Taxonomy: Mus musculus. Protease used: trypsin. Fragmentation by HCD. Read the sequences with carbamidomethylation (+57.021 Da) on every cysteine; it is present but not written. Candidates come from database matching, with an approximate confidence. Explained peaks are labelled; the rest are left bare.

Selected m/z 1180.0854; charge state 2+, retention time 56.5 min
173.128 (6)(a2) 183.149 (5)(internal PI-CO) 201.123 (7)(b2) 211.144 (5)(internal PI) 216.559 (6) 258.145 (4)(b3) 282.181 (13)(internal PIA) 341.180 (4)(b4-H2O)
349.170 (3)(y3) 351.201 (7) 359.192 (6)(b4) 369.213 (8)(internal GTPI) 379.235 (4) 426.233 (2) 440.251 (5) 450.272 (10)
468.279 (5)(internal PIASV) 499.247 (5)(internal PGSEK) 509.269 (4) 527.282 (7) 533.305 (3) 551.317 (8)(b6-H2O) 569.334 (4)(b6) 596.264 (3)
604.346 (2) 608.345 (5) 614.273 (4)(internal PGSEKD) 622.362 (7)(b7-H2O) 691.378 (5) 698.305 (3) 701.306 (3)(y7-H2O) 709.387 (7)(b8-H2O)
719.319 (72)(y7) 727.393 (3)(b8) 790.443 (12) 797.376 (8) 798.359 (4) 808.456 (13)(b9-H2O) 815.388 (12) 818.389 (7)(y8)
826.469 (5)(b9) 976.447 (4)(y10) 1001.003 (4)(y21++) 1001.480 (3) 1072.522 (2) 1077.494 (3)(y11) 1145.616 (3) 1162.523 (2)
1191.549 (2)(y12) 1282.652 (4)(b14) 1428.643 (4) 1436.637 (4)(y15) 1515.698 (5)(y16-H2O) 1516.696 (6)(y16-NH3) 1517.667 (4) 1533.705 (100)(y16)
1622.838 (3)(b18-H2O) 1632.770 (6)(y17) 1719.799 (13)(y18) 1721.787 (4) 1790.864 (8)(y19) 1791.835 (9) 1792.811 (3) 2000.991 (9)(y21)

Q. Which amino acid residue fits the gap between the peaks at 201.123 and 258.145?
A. Gap: 57.022 | Match: glycine (G) | Residue mass: 57.021

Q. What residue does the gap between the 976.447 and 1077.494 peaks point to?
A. With a residue mass of 101.048, threonine (T) matches the gap of 101.047.

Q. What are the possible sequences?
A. TVGTPIASVPGSTNTGTVPGSEKDS
Confidence in the match: 99%

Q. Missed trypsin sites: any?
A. 1, located after K23.

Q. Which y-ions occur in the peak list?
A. y3, y7, y8, y10, y11, y12, y15, y16, y17, y18, y19 and y21.

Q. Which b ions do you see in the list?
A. b2, b3, b4, b6, b8, b9 and b14.

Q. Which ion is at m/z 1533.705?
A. At m/z 1533.705 the ion is y16, which denotes the last 16 residues (PGSTNTGTVPGSEKDS), charge 1+.